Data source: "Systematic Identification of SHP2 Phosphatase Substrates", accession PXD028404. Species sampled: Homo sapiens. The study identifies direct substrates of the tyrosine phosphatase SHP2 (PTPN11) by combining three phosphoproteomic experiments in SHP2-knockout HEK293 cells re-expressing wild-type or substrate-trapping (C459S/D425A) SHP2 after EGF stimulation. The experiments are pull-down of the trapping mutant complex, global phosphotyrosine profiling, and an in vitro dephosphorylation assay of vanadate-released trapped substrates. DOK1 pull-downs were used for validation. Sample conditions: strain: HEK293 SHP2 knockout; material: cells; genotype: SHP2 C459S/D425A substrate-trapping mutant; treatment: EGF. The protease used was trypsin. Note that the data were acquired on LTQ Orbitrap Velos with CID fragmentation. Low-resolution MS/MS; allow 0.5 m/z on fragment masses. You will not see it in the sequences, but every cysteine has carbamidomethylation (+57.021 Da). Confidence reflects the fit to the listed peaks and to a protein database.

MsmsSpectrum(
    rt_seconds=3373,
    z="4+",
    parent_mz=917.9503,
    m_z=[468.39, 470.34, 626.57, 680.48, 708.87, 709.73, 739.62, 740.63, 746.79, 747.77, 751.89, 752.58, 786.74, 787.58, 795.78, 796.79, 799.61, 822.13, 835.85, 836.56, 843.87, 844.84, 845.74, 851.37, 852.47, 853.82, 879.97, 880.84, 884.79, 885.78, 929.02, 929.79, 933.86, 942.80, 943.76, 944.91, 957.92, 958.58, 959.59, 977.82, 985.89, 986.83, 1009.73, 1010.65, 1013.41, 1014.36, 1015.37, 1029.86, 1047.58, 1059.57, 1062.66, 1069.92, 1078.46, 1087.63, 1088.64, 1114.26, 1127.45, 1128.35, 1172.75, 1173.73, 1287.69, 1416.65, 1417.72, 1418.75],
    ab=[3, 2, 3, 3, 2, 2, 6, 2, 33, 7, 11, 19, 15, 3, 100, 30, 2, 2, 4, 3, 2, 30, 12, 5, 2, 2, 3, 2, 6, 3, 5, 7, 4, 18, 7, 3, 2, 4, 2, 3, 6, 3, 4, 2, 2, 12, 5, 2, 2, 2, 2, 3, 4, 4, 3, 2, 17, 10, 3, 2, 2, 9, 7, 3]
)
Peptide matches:
1) LTDPKEDPIYDEPEGLAPVPPQGLY[Phospho]DLPREPK, probability 99%
Mass error: +0.6 ppm
Matched intensity: 51%
Bonds covered: 9 of 31
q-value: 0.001
From protein: Docking protein 1 (DOK1, Q99704)
Residues: 353-384
Observed mass: 3667.772 Da
Order taken from the database: L1-Y10, P13-E14, G15-L16, P21-K32
What each peak is: y(12)^2 = 746.79 | y(20)^3 = 751.89 | y(13)^2 = 795.78 | y(14)^2 = 844.84 | y(16)^2 = 929.02 | b(17)^2 = 942.80 | y(18)^2 = 1014.36 | y(20)^2 = 1127.45 | b(10) = 1172.75 | b(10) iso1 = 1173.73 | b(11) = 1287.69 | b(12) = 1416.65 | b(12) iso1 = 1417.72